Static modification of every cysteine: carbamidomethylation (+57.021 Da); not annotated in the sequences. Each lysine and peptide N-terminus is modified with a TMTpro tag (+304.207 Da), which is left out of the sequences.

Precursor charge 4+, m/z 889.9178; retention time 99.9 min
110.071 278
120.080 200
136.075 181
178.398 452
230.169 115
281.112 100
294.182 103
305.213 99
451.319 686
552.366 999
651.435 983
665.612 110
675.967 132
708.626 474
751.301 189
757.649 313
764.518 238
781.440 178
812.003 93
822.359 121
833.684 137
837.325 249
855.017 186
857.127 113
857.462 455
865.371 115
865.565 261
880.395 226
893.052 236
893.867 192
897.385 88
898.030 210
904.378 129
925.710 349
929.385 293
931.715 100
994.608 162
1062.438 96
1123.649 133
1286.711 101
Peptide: RGS[Phospho]M[Oxidation]FYDEDGDLAHEFYEETIVTK [95%]
PTMs: phosphorylation on S3 and oxidation on M4
Calculated monoisotopic mass: 3555.6402 Da
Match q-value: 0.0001
Taxon: Homo sapiens
Observed mass: 3555.642 Da
Order not shown by the fragments: R1-D9, G10-D11
Marked peaks: 110.071 immonium H | 120.080 immonium F | 136.075 immonium Y | 294.182 b3-H3PO4^2 | 305.213 cleaved tag | 451.319 y1 | 552.366 y2 | 651.435 y3 | 665.612 b14^3 | 708.626 b15^3 | 751.301 b9^2 | 757.649 b16^3 | 764.518 y4 | 812.003 b17^3 | 837.325 b11^2 | 855.017 b18^3 | 865.565 y5 | 880.395 b13-H3PO4^2 | 893.867 b12^2 | 898.030 b19^3 | 929.385 b13^2 | 931.715 b20^3 | 994.608 y6 | 1062.438 b15^2 | 1123.649 y7 | 1286.711 y8

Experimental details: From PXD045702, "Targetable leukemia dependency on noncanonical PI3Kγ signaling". The sample was prepared from Homo sapiens. The sample: extract: phosphopeptide enrichment (Fe-NTA). Protease: trypsin. Setup: Orbitrap Fusion Lumos, HCD.